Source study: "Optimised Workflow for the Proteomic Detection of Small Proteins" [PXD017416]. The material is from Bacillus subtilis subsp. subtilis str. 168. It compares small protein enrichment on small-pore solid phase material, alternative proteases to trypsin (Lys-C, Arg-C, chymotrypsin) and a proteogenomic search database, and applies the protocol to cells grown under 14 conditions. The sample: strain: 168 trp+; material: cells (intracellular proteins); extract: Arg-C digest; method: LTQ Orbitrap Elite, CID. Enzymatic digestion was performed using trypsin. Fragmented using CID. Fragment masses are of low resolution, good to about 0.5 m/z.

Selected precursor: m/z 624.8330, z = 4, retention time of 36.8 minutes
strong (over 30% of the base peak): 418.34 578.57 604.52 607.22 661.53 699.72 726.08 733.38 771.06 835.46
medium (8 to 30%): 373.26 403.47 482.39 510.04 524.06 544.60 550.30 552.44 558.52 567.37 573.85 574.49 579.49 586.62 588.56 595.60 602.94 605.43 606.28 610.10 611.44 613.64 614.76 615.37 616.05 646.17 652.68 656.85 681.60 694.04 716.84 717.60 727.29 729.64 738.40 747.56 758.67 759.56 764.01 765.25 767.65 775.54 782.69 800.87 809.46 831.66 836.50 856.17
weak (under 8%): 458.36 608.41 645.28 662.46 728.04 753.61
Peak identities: 552.44: y4; 738.40: y6; 835.46: y7; 418.34: y7^2; 604.52: y10^2; 661.53: y11^2; 726.08: y12^2; 782.69: y13^2; 856.17: y14^2; 699.72: y17^3; 733.38: y18^3; 771.06: y19^3; 524.06: b9^2; 588.56: b10^2; 645.28: b11^2; 694.04: b12^2; 767.65: b13^2; 831.66: b14^2; 836.50: y7 M+1
Sequence: ADLTKEKFIENPFKPGETLYR (confidence 0.99)
Mods: none
Chemical formula: C115H178N28O34
Monoisotopic mass: 2495.3060 Da
Precursor error: -1.3 ppm
Share of listed intensity explained: 53%
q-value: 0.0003
Taxon: Bacillus subtilis